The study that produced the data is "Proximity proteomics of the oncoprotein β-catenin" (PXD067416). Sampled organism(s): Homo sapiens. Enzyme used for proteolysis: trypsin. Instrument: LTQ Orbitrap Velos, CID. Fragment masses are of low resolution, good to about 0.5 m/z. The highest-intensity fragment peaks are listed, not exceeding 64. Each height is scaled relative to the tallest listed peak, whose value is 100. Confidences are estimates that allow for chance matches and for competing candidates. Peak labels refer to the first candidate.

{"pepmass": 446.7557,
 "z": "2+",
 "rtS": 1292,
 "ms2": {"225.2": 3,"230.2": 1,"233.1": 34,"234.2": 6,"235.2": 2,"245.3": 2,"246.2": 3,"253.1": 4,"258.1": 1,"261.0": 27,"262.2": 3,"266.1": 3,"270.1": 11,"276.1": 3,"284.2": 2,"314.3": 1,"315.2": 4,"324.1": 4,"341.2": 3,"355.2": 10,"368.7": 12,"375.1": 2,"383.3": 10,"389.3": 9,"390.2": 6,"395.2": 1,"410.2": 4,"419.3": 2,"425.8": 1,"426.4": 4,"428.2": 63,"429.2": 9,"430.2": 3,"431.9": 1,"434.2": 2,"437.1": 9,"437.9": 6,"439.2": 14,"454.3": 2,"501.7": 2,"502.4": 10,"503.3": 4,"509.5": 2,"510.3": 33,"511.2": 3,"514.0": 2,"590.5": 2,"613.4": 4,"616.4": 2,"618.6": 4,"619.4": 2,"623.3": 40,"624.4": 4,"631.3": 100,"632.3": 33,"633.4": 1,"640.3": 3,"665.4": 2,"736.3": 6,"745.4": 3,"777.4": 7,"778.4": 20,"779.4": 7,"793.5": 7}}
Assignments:
y2 +HP: 253.1
y3 +W: 439.2
y4 +A: 510.3
y5 +I: 623.3
y6 +I: 736.3
y6++: 368.7
y7 +G: 793.5
b3 +VGI: 270.1
b4 +I: 383.3
b5 +A: 454.3
b6 +W: 640.3
b7 +H: 777.4
b7++: 389.3
a4: 355.2
y4 isotope: 511.2
y5 isotope: 624.4
Proposed peptide: VGIIAWHP, probability 99%
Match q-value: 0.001; Source protein: Coronin-1B (CORO1B, Q9BR76); Residues: 135-142; Species: Homo sapiens; Neutral mass: 891.497 Da